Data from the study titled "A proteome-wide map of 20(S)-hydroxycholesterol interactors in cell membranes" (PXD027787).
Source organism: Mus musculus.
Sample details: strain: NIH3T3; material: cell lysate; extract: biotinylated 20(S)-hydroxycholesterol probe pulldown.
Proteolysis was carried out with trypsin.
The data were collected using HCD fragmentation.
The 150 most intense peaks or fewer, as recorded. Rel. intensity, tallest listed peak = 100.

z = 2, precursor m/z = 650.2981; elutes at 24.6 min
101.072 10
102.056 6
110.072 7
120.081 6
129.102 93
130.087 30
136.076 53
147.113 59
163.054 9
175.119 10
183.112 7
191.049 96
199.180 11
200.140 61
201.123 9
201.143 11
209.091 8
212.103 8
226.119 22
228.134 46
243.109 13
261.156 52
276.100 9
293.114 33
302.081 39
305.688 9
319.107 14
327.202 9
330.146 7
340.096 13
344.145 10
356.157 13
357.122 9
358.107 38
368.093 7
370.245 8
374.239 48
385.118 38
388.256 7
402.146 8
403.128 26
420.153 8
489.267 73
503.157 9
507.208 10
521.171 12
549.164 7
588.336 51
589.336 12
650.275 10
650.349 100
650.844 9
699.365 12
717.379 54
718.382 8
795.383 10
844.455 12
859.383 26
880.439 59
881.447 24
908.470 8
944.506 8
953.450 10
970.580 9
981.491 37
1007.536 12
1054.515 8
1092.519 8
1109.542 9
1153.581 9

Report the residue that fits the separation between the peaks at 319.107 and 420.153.
It works out to 101.046, which fits threonine (T) (residue mass 101.048).

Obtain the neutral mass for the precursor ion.
1298.582 Da, the result of (m/z minus 1.00728) times 2.

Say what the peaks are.
* 147.113 = y1
* 261.156 = y2
* 374.239 = y3
* 489.267 = y4
* 588.336 = y5
* 717.379 = y6
* 880.439 = y7
* 981.491 = y8
* 1109.542 = y9
* 191.049 = b1
* 319.107 = b2
* 420.153 = b3
* 129.102 = y1-H2O
* 130.087 = y1-NH3
* 699.365 = y6-H2O
* 1092.519 = y9-NH3
* 302.081 = b2-NH3
* 356.157 = b3-CH4SO
* 402.146 = b3-H2O
* 403.128 = b3-NH3
* 163.054 = a1
* 200.140 = LN-CO internal
* 228.134 = LN internal
* 293.114 = YE internal
* 344.145 = EVD internal
* 507.208 = YEVD internal
* 101.072 = imm(Q)
* 102.056 = imm(E)
* 136.076 = imm(Y)
* 201.143 = LN-CO internal isotope
* 589.336 = y5 isotope
* 718.382 = y6 isotope
* 881.447 = y7 isotope

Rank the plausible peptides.
1. (carb)-M(ox)QTYEVDLNK: 90%

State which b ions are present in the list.
b1, b2 and b3.

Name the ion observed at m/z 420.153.
The ion at m/z 420.153 is b3, corresponding to the first 3 residues (MQT), charge 1+.

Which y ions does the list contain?
y1, y2, y3, y4, y5, y6, y7, y8 and y9.

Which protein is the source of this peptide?
Succinate dehydrogenase [ubiquinone] iron-sulfur subunit, mitochondrial (Sdhb, Q9CQA3), residues 60 to 69.